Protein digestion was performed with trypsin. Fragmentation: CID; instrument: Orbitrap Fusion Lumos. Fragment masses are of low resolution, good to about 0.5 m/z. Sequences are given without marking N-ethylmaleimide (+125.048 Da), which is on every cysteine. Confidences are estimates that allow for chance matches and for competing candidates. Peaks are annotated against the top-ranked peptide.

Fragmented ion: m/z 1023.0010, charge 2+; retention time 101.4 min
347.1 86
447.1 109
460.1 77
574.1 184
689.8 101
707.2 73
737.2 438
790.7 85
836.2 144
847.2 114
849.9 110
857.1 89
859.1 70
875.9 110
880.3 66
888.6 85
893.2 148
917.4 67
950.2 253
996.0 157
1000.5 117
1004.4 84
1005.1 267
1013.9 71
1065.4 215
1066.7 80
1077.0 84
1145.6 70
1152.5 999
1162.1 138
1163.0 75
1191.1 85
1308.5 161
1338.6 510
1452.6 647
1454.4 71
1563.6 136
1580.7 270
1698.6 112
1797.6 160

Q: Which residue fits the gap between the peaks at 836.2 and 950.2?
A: The gap comes to 114.0. The residue that fits is asparagine (N), residue mass 114.0.

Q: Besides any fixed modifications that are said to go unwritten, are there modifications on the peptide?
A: No, there is none to report.

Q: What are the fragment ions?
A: 347.1 is y3; 460.1 is y4; 574.1 is y5; 737.2 is y6; 836.2 is y7; 950.2 is y8; 1065.4 is y9; 1152.5 is y10; 1338.6 is y11; 1452.6 is y12; 1580.7 is y13; 790.7 is y13++; 847.2 is y14++; 707.2 is b6; 893.2 is b7; 1308.5 is b11; 1698.6 is b14; 1797.6 is b15; 1563.6 is y13-NH3; 447.1 is b4-H2O; 1454.4 is b12-NH3; 1013.9 is p-H2O++

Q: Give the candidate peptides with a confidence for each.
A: YSTIQNWSDNVYNLVTK
Match confidence: 99%

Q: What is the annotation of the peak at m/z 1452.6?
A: m/z 1452.6 is labelled y12, which refers to the last 12 residues (NWSDNVYNLVTK), charge 1+.

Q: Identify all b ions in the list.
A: b6, b7, b11, b14 and b15.

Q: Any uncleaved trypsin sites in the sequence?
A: None present.